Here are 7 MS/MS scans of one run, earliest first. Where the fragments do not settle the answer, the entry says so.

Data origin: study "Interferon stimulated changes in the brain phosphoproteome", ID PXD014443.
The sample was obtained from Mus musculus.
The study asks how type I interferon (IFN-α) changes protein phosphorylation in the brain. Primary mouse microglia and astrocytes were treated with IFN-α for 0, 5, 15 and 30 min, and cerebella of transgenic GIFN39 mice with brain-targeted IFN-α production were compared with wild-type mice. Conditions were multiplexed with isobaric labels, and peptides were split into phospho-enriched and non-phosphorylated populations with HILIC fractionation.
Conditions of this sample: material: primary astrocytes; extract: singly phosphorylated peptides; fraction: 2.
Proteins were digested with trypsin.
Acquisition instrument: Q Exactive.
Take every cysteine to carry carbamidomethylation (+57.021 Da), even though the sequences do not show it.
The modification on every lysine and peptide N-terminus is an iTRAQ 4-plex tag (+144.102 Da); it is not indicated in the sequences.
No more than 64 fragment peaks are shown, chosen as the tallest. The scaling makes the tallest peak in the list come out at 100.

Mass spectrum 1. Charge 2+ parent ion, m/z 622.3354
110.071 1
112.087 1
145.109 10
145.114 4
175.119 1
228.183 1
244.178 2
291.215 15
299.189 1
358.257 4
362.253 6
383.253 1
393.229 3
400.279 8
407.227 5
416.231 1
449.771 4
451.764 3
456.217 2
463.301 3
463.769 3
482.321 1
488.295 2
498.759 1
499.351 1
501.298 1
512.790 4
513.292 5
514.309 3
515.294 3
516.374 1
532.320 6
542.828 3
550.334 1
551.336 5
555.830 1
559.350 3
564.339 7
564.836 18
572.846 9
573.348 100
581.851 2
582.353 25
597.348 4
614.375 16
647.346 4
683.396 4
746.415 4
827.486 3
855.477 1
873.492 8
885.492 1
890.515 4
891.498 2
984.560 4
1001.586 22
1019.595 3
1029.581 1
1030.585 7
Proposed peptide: VRVDS[+79.9663]TAK, 98%
Ions assigned:
m/z 291.215: y1
m/z 362.253: y2
m/z 463.301: y3
m/z 244.178: b1
m/z 400.279: b2
m/z 499.351: b3
m/z 614.375: b4
m/z 532.320: y4-H3PO4
m/z 647.346: y5-H3PO4
m/z 746.415: y6-H3PO4
m/z 451.764: y7-H3PO4++
m/z 383.253: b2-NH3
m/z 482.321: b3-NH3
m/z 597.348: b4-NH3
m/z 683.396: b5-H3PO4
m/z 855.477: b7-H3PO4
m/z 573.348: parent-H3PO4++
m/z 112.087: immonium R-NH3
m/z 145.109: whole tag

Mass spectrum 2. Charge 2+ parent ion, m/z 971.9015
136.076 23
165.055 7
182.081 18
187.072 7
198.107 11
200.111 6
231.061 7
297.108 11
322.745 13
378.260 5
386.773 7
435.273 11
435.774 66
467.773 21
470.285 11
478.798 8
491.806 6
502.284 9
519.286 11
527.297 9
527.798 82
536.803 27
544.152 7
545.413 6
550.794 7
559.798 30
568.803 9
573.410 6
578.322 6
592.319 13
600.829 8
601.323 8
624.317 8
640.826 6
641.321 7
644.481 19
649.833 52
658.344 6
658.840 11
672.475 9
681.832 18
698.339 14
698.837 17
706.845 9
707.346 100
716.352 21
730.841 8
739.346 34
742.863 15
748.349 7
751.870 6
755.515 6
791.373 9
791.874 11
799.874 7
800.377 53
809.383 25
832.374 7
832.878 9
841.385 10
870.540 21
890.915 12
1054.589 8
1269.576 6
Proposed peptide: RKVM[+15.9949]DS[+79.9663]DEDDADY, 99%
Ions assigned:
m/z 182.081: y1
m/z 297.108: y2
m/z 573.410: b2
m/z 672.475: b3
m/z 755.515: b4-CH4SO
m/z 870.540: b5-CH4SO
m/z 502.284: b6-H3PO4++
m/z 559.798: b7-H3PO4++
m/z 624.317: b8-H3PO4++
m/z 681.832: b9-H3PO4++
m/z 739.346: b10-H3PO4++
m/z 832.374: b12-H3PO4++
m/z 545.413: a2
m/z 644.481: a3
m/z 136.076: immonium Y
m/z 832.878: b12-H3PO4++ isotope

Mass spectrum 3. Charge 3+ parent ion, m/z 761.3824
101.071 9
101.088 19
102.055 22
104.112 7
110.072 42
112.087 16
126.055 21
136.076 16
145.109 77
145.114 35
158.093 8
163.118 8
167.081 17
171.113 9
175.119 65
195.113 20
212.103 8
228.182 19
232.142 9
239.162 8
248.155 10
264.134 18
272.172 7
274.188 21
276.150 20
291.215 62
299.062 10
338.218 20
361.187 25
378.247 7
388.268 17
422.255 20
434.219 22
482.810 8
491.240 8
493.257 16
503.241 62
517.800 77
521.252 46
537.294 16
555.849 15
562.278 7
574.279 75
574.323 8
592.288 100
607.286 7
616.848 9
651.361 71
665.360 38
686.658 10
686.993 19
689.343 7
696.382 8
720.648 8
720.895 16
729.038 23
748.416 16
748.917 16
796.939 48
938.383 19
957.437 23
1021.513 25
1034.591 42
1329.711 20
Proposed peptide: MTGSAPPPS[+79.9663]PTPNKEMK, 90% or MTGSAPPPSPT[+79.9663]PNKEMK, 10%
Same sequence; the site is what is uncertain.
Ions assigned, taking the likeliest candidate:
m/z 291.215: y1
m/z 422.255: y2
m/z 1034.591: y6
m/z 517.800: y6++
m/z 616.848: y8++
m/z 276.150: b1
m/z 434.219: b3
m/z 521.252: b4
m/z 592.288: b5
m/z 689.343: b6
m/z 274.188: y1-NH3
m/z 651.361: y9-H3PO4++
m/z 748.416: y11-H3PO4++
m/z 796.939: y12-H3PO4++
m/z 503.241: b4-H2O
m/z 574.279: b5-H2O
m/z 248.155: a1
m/z 493.257: a4
m/z 195.113: int PP
m/z 212.103: int PN
m/z 102.055: immonium E
m/z 145.109: whole tag
m/z 748.917: y11-H3PO4++ isotope

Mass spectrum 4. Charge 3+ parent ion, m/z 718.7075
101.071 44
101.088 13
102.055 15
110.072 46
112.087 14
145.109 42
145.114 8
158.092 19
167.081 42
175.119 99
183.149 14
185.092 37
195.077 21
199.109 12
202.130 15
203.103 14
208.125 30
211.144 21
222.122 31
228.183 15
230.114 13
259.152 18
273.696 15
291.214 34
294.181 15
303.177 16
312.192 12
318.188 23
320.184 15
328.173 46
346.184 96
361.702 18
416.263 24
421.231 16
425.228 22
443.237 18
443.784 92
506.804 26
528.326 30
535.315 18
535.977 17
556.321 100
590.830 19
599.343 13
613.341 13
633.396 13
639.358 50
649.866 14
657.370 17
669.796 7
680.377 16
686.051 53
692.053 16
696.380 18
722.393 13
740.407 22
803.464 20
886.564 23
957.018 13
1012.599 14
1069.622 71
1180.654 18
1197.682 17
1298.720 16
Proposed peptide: GGSPLTTTQGGS[+79.9663]PTKLQR, 99%
Ions assigned:
m/z 175.119: y1
m/z 303.177: y2
m/z 416.263: y3
m/z 886.564: y6
m/z 443.784: y6++
m/z 202.130: b1
m/z 259.152: b2
m/z 346.184: b3
m/z 443.237: b4
m/z 556.321: b5
m/z 657.370: b6
m/z 158.092: y1-NH3
m/z 1012.599: y8-H3PO4
m/z 506.804: y8-H3PO4++
m/z 1069.622: y9-H3PO4
m/z 535.315: y9-H3PO4++
m/z 1197.682: y10-H3PO4
m/z 599.343: y10-H3PO4++
m/z 1298.720: y11-H3PO4
m/z 649.866: y11-H3PO4++
m/z 328.173: b3-H2O
m/z 425.228: b4-H2O
m/z 639.358: b6-H2O
m/z 740.407: b7-H2O
m/z 318.188: a3
m/z 528.326: a5
m/z 686.051: parent-H3PO4+++
m/z 167.081: int SP-H2O
m/z 183.149: int PL-CO
m/z 185.092: int SP
m/z 199.109: int PT
m/z 203.103: int TT
m/z 211.144: int PL
m/z 230.114: int TQ
m/z 294.181: int PLT-H2O
m/z 312.192: int PLT
m/z 101.071: immonium Q
m/z 112.087: immonium R-NH3
m/z 145.109: whole tag

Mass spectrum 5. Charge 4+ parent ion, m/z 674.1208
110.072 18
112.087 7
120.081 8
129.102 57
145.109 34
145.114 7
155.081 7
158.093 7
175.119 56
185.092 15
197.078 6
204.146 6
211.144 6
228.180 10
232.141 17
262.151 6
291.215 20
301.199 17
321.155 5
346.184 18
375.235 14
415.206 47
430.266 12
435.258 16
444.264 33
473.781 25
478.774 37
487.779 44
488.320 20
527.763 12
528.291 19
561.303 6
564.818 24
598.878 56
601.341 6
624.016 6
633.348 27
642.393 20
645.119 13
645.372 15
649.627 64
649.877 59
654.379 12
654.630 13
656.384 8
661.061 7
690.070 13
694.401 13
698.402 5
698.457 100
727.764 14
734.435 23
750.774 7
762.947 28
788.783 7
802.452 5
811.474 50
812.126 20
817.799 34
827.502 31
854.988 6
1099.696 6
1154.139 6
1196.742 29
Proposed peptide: SNS[+79.9663]ISKSPGPSSPKEPLLLSR, 95%
Ions assigned:
m/z 175.119: y1
m/z 262.151: y2
m/z 375.235: y3
m/z 488.320: y4
m/z 698.457: y6
m/z 827.502: y7
m/z 1099.696: y8
m/z 1196.742: y9
m/z 598.878: y9++
m/z 642.393: y10++
m/z 734.435: y12++
m/z 762.947: y13++
m/z 811.474: y14++
m/z 854.988: y15++
m/z 661.061: y16+++
m/z 690.070: y17+++
m/z 727.764: y18+++
m/z 232.141: b1
m/z 346.184: b2
m/z 158.093: y1-NH3
m/z 415.206: b3-H3PO4
m/z 528.291: b4-H3PO4
m/z 444.264: b6-H3PO4++
m/z 487.779: b7-H3PO4++
m/z 527.763: b7-H2O++
m/z 564.818: b9-H3PO4++
m/z 204.146: a1
m/z 649.627: parent-H3PO4++++
m/z 155.081: int PG
m/z 185.092: int SP
m/z 211.144: int PL
m/z 112.087: immonium R-NH3
m/z 145.109: whole tag
m/z 649.877: parent-H3PO4++++ isotope

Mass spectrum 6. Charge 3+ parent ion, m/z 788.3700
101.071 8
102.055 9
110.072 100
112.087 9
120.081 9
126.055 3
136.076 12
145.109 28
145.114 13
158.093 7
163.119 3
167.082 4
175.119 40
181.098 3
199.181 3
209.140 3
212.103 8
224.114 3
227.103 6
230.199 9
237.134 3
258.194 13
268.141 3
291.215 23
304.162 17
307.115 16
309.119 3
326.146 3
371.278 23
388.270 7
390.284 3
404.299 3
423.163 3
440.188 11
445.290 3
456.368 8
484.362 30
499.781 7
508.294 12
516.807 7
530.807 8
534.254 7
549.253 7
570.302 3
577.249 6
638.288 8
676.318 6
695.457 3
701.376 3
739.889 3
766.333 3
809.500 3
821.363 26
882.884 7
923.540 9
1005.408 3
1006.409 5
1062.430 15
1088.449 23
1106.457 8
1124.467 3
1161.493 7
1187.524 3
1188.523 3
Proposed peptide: ILLPNNNHVTS[+79.9663]DTGETEER, 75% or ILLPNNNHVT[+79.9663]SDTGETEER, 25%
Same sequence; the site is what is uncertain.
Ions assigned, taking the likeliest candidate:
m/z 175.119: y1
m/z 304.162: y2
m/z 534.254: y4
m/z 821.363: y7
m/z 258.194: b1
m/z 371.278: b2
m/z 484.362: b3
m/z 695.457: b5
m/z 809.500: b6
m/z 923.540: b7
m/z 530.807: b8++
m/z 158.093: y1-NH3
m/z 1005.408: y9-H3PO4
m/z 1106.457: y10-H3PO4
m/z 230.199: a1
m/z 456.368: a3
m/z 209.140: int HV-CO
m/z 212.103: int PN
m/z 237.134: int HV
m/z 326.146: int PNN
m/z 440.188: int PNNN
m/z 577.249: int PNNNH
m/z 676.318: int PNNNHV
m/z 102.055: immonium E
m/z 110.072: immonium H
m/z 112.087: immonium R-NH3
m/z 145.109: whole tag

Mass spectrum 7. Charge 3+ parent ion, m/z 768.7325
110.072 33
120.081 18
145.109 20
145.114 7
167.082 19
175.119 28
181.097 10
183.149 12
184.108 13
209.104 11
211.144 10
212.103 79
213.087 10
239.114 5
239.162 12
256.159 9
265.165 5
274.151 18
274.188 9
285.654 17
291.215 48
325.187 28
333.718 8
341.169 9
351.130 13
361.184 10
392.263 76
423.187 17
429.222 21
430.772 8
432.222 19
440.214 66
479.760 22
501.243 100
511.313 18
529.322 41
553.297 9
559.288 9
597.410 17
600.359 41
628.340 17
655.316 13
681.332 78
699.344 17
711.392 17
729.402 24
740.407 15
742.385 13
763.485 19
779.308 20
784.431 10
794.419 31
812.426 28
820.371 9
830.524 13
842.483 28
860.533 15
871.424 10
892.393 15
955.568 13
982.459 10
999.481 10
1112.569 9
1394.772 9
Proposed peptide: ESAS[+79.9663]PTIPNLDLLEAHTK, 99%
Ions assigned:
m/z 291.215: y1
m/z 392.263: y2
m/z 529.322: y3
m/z 265.165: y3++
m/z 600.359: y4
m/z 729.402: y5
m/z 842.483: y6
m/z 955.568: y7
m/z 1394.772: y11
m/z 274.151: b1
m/z 361.184: b2
m/z 432.222: b3
m/z 274.188: y1-NH3
m/z 511.313: y3-H2O
m/z 256.159: y3-H2O++
m/z 711.392: y5-H2O
m/z 501.243: b4-H3PO4
m/z 699.344: b6-H3PO4
m/z 779.308: b6-H2O
m/z 812.426: b7-H3PO4
m/z 892.393: b7-H2O
m/z 183.149: int IP-CO
m/z 184.108: int PN-CO
m/z 209.104: int AH
m/z 211.144: int IP
m/z 212.103: int PN
m/z 239.114: int HT
m/z 325.187: int IPN
m/z 440.214: int PNLD
m/z 553.297: int PNLDL
m/z 110.072: immonium H
m/z 145.109: whole tag